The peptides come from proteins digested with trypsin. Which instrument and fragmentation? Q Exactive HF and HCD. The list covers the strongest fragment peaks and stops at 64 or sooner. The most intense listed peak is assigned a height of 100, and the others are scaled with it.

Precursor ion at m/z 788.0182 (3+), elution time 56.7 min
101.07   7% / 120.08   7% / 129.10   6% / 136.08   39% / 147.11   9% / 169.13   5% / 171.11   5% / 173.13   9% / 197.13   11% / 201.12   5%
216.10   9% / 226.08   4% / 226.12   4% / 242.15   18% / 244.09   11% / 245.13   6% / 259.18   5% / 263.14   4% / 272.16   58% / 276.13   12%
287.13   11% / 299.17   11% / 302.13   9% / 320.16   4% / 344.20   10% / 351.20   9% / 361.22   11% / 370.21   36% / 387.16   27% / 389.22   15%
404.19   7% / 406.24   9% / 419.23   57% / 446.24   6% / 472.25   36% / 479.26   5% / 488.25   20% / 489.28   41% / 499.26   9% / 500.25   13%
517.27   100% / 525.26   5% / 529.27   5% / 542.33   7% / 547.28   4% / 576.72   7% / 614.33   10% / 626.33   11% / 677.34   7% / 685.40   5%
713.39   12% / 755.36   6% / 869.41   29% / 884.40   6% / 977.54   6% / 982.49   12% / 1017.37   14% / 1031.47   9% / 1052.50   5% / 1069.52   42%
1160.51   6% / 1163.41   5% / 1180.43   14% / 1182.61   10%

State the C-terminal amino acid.
Lysine, written K.

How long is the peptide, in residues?
Length: 20 residues.

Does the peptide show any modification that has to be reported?
No, nothing to report.

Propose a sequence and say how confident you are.
NEEDKDNDGYISLNEFQGFK
Chance of being right: 99%

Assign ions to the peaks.
101.07  Q immonium
120.08  F immonium
129.10  y1-H2O
136.08  Y immonium
147.11  y1
216.10  a2
226.08  b2-H2O
244.09  b2
351.20  y3
479.26  y4
626.33  y5
755.36  y6
869.41  y7
982.49  y8
1017.37  b9
1052.50  y9-NH3
1069.52  y9
1163.41  b10-NH3
1180.43  b10
1182.61  y10

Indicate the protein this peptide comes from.
peptidylprolyl isomerase (LOC116307798, A0A6P8J857, Actinia tenebrosa), residues 190 to 209.

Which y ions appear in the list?
y1, y3, y4, y5, y6, y7, y8, y9 and y10.

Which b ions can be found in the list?
b2, b9 and b10.